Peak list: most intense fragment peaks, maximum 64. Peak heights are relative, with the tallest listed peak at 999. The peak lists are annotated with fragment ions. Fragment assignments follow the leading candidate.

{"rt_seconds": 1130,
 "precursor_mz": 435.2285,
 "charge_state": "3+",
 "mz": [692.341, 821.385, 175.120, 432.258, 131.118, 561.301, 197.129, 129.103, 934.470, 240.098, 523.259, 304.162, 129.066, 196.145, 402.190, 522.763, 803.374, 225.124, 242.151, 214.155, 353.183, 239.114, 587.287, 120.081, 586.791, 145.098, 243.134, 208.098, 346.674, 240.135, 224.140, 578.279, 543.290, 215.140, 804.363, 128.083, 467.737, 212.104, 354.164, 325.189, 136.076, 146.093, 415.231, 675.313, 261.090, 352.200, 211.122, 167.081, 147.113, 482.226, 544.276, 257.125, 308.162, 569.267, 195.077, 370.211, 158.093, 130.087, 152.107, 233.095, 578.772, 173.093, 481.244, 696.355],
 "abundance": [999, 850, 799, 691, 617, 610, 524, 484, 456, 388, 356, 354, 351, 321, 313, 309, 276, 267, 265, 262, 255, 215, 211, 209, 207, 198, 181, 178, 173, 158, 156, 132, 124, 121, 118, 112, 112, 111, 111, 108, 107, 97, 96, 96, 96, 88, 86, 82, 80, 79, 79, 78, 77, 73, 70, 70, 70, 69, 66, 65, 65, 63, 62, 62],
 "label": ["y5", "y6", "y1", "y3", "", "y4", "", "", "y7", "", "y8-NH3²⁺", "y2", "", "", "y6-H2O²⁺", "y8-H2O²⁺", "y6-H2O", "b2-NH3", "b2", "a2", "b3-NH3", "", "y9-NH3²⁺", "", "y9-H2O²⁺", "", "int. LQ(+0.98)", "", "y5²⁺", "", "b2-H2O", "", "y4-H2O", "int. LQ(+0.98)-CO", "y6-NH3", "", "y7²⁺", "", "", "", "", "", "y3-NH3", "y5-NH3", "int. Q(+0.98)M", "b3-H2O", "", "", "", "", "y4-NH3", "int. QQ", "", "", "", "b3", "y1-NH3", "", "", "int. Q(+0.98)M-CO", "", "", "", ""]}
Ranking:
  LQQLQ(+0.98)MEKER [secure, 99%]
Intensity explained: 63%
Backbone bonds with an ion: 8 of 9
Protein: Transcriptional coactivator YAP1 (YAP1, P46937)
Location: 308-317
Organism: Homo sapiens

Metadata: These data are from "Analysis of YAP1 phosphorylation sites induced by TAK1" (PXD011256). Sampled organism(s): Homo sapiens. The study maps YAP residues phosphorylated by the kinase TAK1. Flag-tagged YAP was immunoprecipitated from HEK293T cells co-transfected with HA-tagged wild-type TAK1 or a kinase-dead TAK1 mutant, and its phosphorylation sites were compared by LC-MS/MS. Sample details: strain: HEK293T; material: cells; genotype: Flag-YAP with HA-TAK1 overexpression; extract: anti-Flag immunoprecipitate (YAP). The protein sample was treated with trypsin for digestion. Instrument = LTQ Orbitrap Elite; fragmentation = HCD.